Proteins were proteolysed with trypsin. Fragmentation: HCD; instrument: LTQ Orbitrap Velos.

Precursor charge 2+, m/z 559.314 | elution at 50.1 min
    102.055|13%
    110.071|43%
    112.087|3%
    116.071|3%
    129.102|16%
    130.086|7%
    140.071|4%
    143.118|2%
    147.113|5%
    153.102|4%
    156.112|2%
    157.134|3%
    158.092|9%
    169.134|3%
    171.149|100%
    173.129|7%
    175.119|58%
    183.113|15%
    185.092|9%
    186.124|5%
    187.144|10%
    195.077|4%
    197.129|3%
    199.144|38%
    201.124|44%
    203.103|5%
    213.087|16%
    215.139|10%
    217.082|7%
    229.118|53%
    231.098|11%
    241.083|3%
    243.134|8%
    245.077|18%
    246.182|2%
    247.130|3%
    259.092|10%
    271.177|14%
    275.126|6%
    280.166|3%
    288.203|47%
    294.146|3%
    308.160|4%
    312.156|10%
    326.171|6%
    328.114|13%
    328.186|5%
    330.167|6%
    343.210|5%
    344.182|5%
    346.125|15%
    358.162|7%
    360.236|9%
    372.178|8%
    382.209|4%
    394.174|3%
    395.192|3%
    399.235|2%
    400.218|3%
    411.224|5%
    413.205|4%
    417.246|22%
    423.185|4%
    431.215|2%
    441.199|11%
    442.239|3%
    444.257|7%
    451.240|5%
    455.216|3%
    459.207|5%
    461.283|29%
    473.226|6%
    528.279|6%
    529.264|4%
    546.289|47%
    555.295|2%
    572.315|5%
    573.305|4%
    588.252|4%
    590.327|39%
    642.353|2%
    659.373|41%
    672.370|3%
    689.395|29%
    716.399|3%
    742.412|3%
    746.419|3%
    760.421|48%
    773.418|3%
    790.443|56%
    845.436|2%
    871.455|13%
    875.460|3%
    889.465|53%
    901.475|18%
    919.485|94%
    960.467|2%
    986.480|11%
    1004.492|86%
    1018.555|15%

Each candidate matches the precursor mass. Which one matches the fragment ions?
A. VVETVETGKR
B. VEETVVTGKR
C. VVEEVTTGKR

The answer is A.

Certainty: 99%
Marked peaks:
a(2) 171.149
y(8) 919.485
y(1) 175.119
y(7) 790.443
y(5) 590.327
b(2) 199.144
y(6) 689.395
y(4) 461.283
y(8)-H2O 901.475
y(9) 1018.555
E immonium 102.055
internal-VET-H2O 312.156
y(1)-NH3 158.092
y(3) 360.236
y(4)-NH3 444.257
internal-VET 330.167
b(4)-H2O 411.224
b(3) 328.186
y(3)-NH3 343.210
internal-ETVE 459.207
y(5)-H2O 572.315
y(8)-H2O++ 451.240
y(5)-NH3 573.305
y(7)-NH3 773.418
R-NH3 immonium 112.087
y(6)-NH3 672.370
internal-TVET 431.215